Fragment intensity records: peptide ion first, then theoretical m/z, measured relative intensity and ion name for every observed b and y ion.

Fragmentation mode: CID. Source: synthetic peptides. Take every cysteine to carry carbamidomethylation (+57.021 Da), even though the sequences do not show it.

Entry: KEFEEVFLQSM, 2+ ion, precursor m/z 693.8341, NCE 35
237.0903: 310 "y2"
332.1529: 30 "b5 2+"
365.1489: 180 "y3"
381.6871: 20 "b6 2+"
405.2133: 20 "b3"
478.2330: 230 "y4"
511.7633: 120 "b8 2+"
534.2559: 110 "b4"
575.7926: 210 "b9 2+"
619.3086: 669 "b10 2+"
625.3014: 759 "y5"
663.2985: 230 "b5"
724.3698: 140 "y6"
762.3668: 999 "b6"
853.4124: 70 "y7"
909.4352: 450 "b7"
982.4550: 30 "y8"
1022.5193: 500 "b8"
1150.5779: 739 "b9"
1237.6100: 80 "b10"

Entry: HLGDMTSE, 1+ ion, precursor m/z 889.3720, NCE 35
251.1503: 96 "b2"
308.1717: 41 "b3"
336.1401: 110 "y3"
423.1987: 602 "b4"
467.1806: 27 "y4"
554.2391: 821 "b5"
582.2076: 82 "y5"
639.2290: 410 "y6"
655.2868: 999 "b6"
742.3188: 917 "b7"
752.3131: 520 "y7"

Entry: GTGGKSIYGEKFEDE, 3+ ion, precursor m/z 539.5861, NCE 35
159.0764: 30 "b2"
201.1108: 10 "b5 2+"
263.0874: 161 "y2"
382.7005: 81 "b8 2+"
392.1300: 30 "y3"
398.6716: 10 "y6 2+"
401.2143: 20 "b5"
411.2112: 40 "b9 2+"
427.1823: 212 "y7 2+"
475.7325: 50 "b10 2+"
508.7140: 252 "y8 2+"
565.2560: 20 "y9 2+"
601.3304: 182 "b7"
613.3142: 50 "b12 2+"
667.2933: 101 "y5"
677.8355: 424 "b13 2+"
701.3303: 40 "y12 2+"
729.8410: 999 "y13 2+"
735.3490: 696 "b14 2+"
764.3937: 121 "b8"
796.3359: 71 "y6"
821.4152: 20 "b9"
853.3574: 323 "y7"
950.4578: 30 "b10"
1016.4207: 30 "y8"

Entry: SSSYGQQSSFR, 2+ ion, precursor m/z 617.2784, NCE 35
175.0713: 10 "b2"
262.1034: 20 "b3"
322.1874: 100 "y2"
376.6879: 50 "y6 2+"
405.1987: 20 "y7 2+"
409.2194: 210 "y3"
425.1667: 40 "b4"
482.1881: 30 "b5"
486.7303: 260 "y8 2+"
496.2514: 440 "y4"
573.7623: 90 "y10 2+"
610.2467: 10 "b6"
624.3100: 280 "y5"
738.3053: 120 "b7"
752.3686: 270 "y6"
809.3900: 999 "y7"
825.3373: 70 "b8"
912.3694: 30 "b9"
972.4534: 250 "y8"
1059.4377: 140 "b10"

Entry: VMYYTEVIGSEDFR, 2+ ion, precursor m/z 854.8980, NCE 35
322.1874: 90 "y2"
394.1795: 30 "b3"
437.2143: 70 "y3"
557.2429: 30 "b4"
566.2569: 130 "y4"
653.2889: 340 "y5"
658.2905: 30 "b5"
710.3104: 999 "y6"
739.8436: 200 "y12 2+"
787.3331: 120 "b6"
805.3638: 20 "y13 2+"
823.3945: 370 "y7"
886.4015: 200 "b7"
922.4629: 160 "y8"
999.4856: 440 "b8"
1051.5055: 100 "y9"
1056.5071: 210 "b9"
1143.5391: 90 "b10"
1152.5531: 130 "y10"
1272.5817: 70 "b11"
1315.6165: 60 "y11"
1387.6086: 50 "b12"
1478.6798: 50 "y12"
1534.6770: 20 "b13"

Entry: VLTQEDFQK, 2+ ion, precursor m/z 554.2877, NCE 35
213.1598: 190 "b2"
275.1714: 20 "y2"
314.2074: 70 "b3"
422.2398: 80 "y3"
442.2660: 30 "b4"
448.2114: 559 "y7 2+"
504.7535: 80 "y8 2+"
537.2667: 160 "y4"
571.3086: 40 "b5"
666.3093: 170 "y5"
686.3356: 50 "b6"
794.3679: 180 "y6"
833.4039: 20 "b7"
895.4156: 999 "y7"
961.4625: 90 "b8"
1008.4996: 20 "y8"